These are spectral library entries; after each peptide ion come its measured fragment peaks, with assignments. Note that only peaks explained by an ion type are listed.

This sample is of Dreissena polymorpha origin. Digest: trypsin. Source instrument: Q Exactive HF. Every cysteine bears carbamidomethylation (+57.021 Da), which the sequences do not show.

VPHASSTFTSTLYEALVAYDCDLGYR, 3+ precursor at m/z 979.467
213.159;0.02 int LV
249.160;0.03 int LY-CO
265.118;0.04 int YE-CO
277.154;0.04 int LY
284.197;0.02 int ALV
293.113;0.16 int YE
338.181;0.05 y(2)
364.150;0.16 int YEA
391.091;0.03 int DCD
395.203;0.13 y(3)
464.730;0.02 b(9)++
477.232;0.03 int LYEA
508.289;0.29 y(4)
549.764;0.09 b(11)-H2O++
554.158;0.02 int YDCD
558.769;0.03 b(11)++
606.304;0.11 b(12)-H2O++
615.311;0.07 b(12)++
623.313;0.05 y(5)
662.328;0.02 b(7)-H2O
680.335;0.03 b(7)
696.841;0.07 b(13)++
752.362;0.03 b(14)-H2O++
761.363;0.11 b(14)++
783.344;0.35 y(6)
787.880;0.03 b(15)-H2O++
788.377;0.03 b(15)-H2O++ isotope
796.882;0.07 b(15)++
809.395;0.03 b(8)-H2O
827.395;0.06 b(8)
898.372;0.32 y(7)
910.438;0.03 b(9)-H2O
928.451;0.06 b(9)
997.469;0.05 b(10)-H2O
1015.484;0.05 b(10)
1044.407;0.02 y(8)-NH3
1061.434;0.76 y(8)
1098.520;0.12 b(11)-H2O
1114.460;0.02 y(9)-H2O
1116.528;0.09 b(11)
1132.471;1.00 y(9)
1211.604;0.11 b(12)-H2O
1229.615;0.17 b(12)
1231.541;0.52 y(10)
1344.624;0.16 y(11)
1392.677;0.05 b(13)
1415.661;0.11 y(12)
1521.720;0.03 b(14)
1544.711;0.06 y(13)
1592.760;0.06 b(15)
1707.776;0.04 y(14)
Conf.: 99%

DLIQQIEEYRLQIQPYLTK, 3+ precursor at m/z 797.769
187.144;0.03 int LT-CO
197.128;0.05 int LT-H2O
201.123;1.00 a(2)
214.154;0.03 int IQ-CO
215.140;0.03 int LT
229.118;0.80 b(2)
230.150;0.05 y(2)-H2O
233.129;0.22 int PY-CO
242.150;0.35 int IQ
248.161;0.33 y(2)
257.125;0.17 int QQ
261.124;0.22 int PY
342.203;0.16 b(3)
361.245;0.19 y(3)
370.209;0.15 int IQQ
374.207;0.16 int PYL
470.259;0.03 b(4)
475.253;0.06 int PYLT
621.360;0.47 y(5)
711.907;0.15 y(11)++
732.398;0.12 y(6)-NH3
831.944;0.05 y(13)-H2O++
840.948;0.25 y(13)++
897.492;0.30 y(14)++
952.514;0.05 y(15)-H2O++
953.007;0.12 y(15)-NH3++
961.522;0.21 y(15)++
1007.512;0.05 b(16)-NH3++
1025.549;0.13 y(16)++
Conf.: 99%

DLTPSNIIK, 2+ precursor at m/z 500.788
70.066;0.20 immonium P
74.061;0.13 immonium T
84.081;0.11 immonium K-NH3
86.097;0.93 immonium L/I
87.056;0.04 immonium N
88.040;0.05 a(1)
129.102;0.16 y(1)-H2O
130.086;0.08 y(1)-NH3
147.113;0.14 y(1)
185.092;0.01 int PS
187.144;0.02 int LT-CO
199.181;0.22 int II-CO
200.140;0.03 int NI-CO
201.123;1.00 a(2)
202.083;0.01 int SN
215.139;0.03 int LT
227.175;0.06 int II
228.135;0.03 int NI
229.118;0.31 b(2)
260.196;0.05 y(2)
281.125;0.05 int PSN-H2O
299.135;0.18 int PSN
315.167;0.03 int SNI
330.166;0.05 b(3)
336.207;0.14 y(6)++
373.282;0.02 y(3)
377.725;0.02 y(7)-H2O++
400.182;0.03 int TPSN
412.219;0.22 int PSNI
487.318;0.03 y(4)
525.300;0.04 int PSNII
671.407;0.25 y(6)
772.454;0.08 y(7)
Conf.: 99%

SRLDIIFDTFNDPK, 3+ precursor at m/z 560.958
120.081;1.00 immonium F
129.102;0.28 y(1)-H2O
130.085;0.10 y(1)-NH3
147.112;0.18 y(1)
201.123;0.10 int LD-CO
221.127;0.06 int TF-CO
226.155;0.10 y(2)-H2O
227.113;0.03 b(2)-NH3
229.118;0.12 int LD
235.106;0.03 int FD-CO
244.140;0.05 b(2)
244.165;0.73 y(2)
249.121;0.03 int TF
263.101;0.10 int FD
346.139;0.07 int FDT-H2O
364.153;0.02 int FDT
456.211;0.03 y(4)-NH3
472.250;0.94 b(4)
478.195;0.06 int DTFN
585.335;0.72 b(5)
620.303;0.12 y(5)
670.423;0.11 a(6)
698.421;0.36 b(6)
721.353;0.14 y(6)
836.380;0.13 y(7)
960.506;0.07 b(8)
965.426;0.03 y(8)-H2O
983.446;0.10 y(8)
Conf.: 99%

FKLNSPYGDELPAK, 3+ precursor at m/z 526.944
120.081;0.85 immonium F
129.102;0.96 y(1)-H2O
130.086;0.31 y(1)-NH3
136.076;0.66 immonium Y
147.113;0.63 y(1)
186.123;0.05 b(3)-H2O++
200.139;0.04 y(2)-H2O
201.123;0.06 y(2)-NH3
218.149;0.17 y(2)
276.172;0.05 b(2)
287.156;0.04 b(5)-NH3++
297.191;0.05 y(3)-H2O
302.098;0.07 int GDE
315.165;0.05 int LNS
315.202;1.00 y(3)
335.681;0.08 b(6)-NH3++
410.275;0.06 y(4)-H2O
428.284;0.16 y(4)
433.169;0.05 int PYGD
557.330;0.04 y(5)
573.308;0.06 b(5)-NH3
590.331;0.13 b(5)
687.390;0.05 b(6)
729.376;0.38 y(7)
892.440;0.13 y(8)
Conf.: 99%

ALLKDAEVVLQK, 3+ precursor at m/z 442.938
101.071;0.12 immonium Q
102.055;0.08 immonium E
129.102;1.00 y(1)-H2O
130.087;0.11 y(1)-NH3
147.113;0.24 y(1)
157.134;0.83 a(2)
171.149;0.08 int VV-CO
185.128;0.25 b(2)
185.165;0.11 int VL-CO
187.071;0.03 int DA
199.145;0.04 int VV
213.160;0.09 int VL
242.150;0.14 int LQ
242.186;0.11 int LK
244.128;0.04 int KD
257.160;0.25 y(2)-H2O
258.144;0.35 y(2)-NH3
275.171;0.23 y(2)
298.213;0.02 b(3)
315.165;0.04 int KDA
316.113;0.12 int DAE
341.219;0.03 int VLQ
357.211;0.04 int LKD
388.255;0.39 y(3)
415.183;0.11 int DAEV
470.297;0.03 y(4)-NH3
487.326;0.28 y(4)
515.301;0.04 y(9)++
523.327;0.03 b(5)-H2O
541.330;0.02 b(5)
586.390;0.11 y(5)
612.369;0.08 b(6)
741.418;0.13 b(7)
786.465;0.03 y(7)
840.480;0.04 b(8)
901.498;0.15 y(8)
Conf.: 99%